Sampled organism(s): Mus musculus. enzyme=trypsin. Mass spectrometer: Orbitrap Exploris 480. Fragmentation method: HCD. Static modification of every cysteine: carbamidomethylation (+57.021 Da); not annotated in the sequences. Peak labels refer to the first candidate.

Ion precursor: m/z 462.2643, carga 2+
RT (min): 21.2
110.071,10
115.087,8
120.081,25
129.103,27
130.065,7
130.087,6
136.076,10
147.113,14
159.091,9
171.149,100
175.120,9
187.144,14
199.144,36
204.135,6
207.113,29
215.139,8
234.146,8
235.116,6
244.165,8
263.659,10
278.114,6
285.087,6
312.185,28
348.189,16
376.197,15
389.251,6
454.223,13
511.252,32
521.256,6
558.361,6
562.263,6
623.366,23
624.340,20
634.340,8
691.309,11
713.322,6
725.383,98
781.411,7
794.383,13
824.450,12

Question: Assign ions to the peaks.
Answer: 129.103 y1-H2O, 130.087 y1-NH3, 136.076 imm. Y, 147.113 y1, 171.149 a2, 187.144 int. TL-CO, 199.144 b2, 215.139 int. TL, 234.146 y2, 278.114 int. YN, 348.189 y3, 511.252 y4, 624.340 y5, 725.383 y6, 824.450 y7

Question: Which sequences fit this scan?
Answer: VVTLYNSK (confidence 99%)